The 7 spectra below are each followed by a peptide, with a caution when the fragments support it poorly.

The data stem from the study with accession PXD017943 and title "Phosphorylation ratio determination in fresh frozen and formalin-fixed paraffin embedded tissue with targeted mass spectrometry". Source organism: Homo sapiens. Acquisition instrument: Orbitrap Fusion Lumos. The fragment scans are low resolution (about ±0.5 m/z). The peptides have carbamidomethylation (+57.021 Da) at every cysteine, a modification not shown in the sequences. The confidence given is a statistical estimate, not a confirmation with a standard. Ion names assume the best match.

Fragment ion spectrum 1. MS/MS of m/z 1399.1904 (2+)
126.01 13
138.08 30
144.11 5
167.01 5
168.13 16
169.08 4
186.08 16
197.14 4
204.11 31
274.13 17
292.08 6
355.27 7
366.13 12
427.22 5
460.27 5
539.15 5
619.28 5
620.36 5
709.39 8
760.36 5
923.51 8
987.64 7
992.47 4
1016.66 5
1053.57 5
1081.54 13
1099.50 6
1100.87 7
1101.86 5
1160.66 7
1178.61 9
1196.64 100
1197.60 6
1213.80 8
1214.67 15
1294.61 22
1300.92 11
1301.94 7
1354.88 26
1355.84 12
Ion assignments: no ion series assigned
Best hit: not identified

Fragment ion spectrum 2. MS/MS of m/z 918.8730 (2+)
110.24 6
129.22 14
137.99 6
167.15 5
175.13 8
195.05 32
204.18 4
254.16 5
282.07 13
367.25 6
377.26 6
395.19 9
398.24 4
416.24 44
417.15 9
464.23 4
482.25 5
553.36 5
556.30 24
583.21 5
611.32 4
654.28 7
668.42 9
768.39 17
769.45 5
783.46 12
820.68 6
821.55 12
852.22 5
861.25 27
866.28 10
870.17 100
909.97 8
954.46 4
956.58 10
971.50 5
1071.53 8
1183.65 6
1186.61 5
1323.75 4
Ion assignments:
167.15 a2
175.13 y1
195.05 b2
254.16 a3
282.07 b3
367.25 a4
377.26 b4-18
395.19 b4
398.24 y4-18
416.24 y4
417.15 y4 M+1
464.23 b5-18
482.25 b5
553.36 b6
556.30 y6-98
583.21 y5
654.28 y6
668.42 b7
768.39 y8-98
783.46 b8
852.22 b9-18
866.28 y8
870.17 precursor-98(2+)
909.97 precursor-18(2+)
956.58 y10-98
971.50 b10
1071.53 y11-98
1183.65 b12
1186.61 y12-98
1323.75 b14-98
Best hit: HGSLSADDSTPDAS[Phospho]PGSR
Confidence: 98%
PTMs: phosphorylation on S14
Cleavages seen: 12 of 17
Organism: Homo sapiens

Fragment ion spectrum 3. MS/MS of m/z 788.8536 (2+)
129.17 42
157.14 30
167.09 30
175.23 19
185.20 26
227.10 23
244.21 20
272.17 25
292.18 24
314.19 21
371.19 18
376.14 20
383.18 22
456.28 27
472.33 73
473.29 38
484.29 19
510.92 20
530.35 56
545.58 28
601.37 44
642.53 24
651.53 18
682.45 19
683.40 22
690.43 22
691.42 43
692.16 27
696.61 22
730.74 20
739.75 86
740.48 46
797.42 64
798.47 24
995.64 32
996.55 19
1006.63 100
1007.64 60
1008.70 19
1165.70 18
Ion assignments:
157.14 a2 or y1-18
167.09 b2-18
175.23 y1
185.20 b2
272.17 y2-17
314.19 b3
371.19 b4
376.14 y3
456.28 a5 or y4-17
484.29 b5
530.35 y5
601.37 y6
682.45 b7-98 or y7-18
683.40 y7-17
739.75 precursor-98(2+)
797.42 y8
798.47 y8 M+1
995.64 y10-98
996.55 y10-98 M+1
1006.63 b11-98
1007.64 b11-98 M+1
1165.70 y12-98
Best hit: SPEGLES[Phospho]PVAGPSNR
Confidence: 98%
PTMs: phosphorylation on S7
Cleavages seen: 9 of 14
Organism: Homo sapiens

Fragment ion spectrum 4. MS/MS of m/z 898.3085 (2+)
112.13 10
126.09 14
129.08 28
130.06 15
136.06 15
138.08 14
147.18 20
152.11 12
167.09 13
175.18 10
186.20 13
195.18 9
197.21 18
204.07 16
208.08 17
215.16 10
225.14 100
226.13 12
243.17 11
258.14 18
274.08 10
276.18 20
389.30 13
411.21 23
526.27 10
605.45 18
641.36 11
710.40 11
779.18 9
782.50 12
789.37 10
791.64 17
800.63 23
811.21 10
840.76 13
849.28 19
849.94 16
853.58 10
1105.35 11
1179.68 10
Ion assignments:
129.08 y1-18
147.18 y1
197.21 a2
225.14 b2
258.14 y2-18
276.18 y2
389.30 y3
411.21 b3
526.27 b4
605.45 y5
641.36 b5
710.40 b6-98
789.37 y7-98
849.28 precursor-98(2+)
Best hit: SHWDDS[Phospho]TS[Phospho]DSELEK
Confidence: 55%
Alternatives: SHWDDST[Phospho]S[Phospho]DSELEK (prob. 30%); SHWDDS[Phospho]T[Phospho]SDSELEK (prob. 5%)
Organism: Homo sapiens

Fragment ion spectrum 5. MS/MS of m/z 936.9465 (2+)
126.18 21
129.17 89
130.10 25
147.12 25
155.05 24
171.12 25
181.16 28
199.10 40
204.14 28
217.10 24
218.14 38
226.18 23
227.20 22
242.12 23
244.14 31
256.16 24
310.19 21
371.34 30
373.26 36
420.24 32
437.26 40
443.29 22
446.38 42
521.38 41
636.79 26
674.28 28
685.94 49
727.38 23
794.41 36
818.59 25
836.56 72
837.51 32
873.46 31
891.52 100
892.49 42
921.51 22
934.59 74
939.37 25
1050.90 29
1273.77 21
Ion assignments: no ion series assigned
Best hit: not identified

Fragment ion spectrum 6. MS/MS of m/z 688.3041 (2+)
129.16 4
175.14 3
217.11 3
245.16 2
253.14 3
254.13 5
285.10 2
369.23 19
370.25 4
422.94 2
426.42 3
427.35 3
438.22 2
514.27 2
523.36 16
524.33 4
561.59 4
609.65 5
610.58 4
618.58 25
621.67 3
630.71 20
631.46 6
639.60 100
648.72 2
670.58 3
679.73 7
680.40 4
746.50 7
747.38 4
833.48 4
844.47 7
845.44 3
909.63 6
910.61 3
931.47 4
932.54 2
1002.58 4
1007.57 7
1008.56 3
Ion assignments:
175.14 y1
285.10 b4-18
422.94 y8(2+)
426.42 y4
514.27 b7-18
523.36 y5
524.33 y5 M+1
639.60 precursor-98(2+)
746.50 y8-98
833.48 y9-98
844.47 y8
845.44 y8 M+1
931.47 y9
1002.58 y10
Best hit: GSSAAASPGS[Phospho]PPPGR
Confidence: 95%
PTMs: phosphorylation on S10
Cleavages seen: 6 of 14
Organism: Homo sapiens

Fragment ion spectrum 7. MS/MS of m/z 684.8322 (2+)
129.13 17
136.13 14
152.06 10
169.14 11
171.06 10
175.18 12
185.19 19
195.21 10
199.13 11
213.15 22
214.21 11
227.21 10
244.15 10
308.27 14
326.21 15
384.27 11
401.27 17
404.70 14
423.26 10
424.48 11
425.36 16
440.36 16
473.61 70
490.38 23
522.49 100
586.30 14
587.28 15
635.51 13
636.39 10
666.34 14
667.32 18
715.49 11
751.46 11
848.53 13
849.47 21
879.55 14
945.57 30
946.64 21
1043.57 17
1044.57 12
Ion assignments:
175.18 y1
185.19 a2
195.21 b2-18
213.15 b2
308.27 b3-18
326.21 b3
384.27 y3-17
401.27 y3
423.26 b4
473.61 y9-98(2+) or y8(2+)
522.49 y9(2+)
751.46 y7-98
848.53 y8-98
849.47 y7
945.57 y9-98
1043.57 y9
1044.57 y9 M+1
Best hit: DPLPPPGLT[Phospho]PER
Confidence: 99%
PTMs: phosphorylation on T9
Cleavages seen: 6 of 11
Organism: Homo sapiens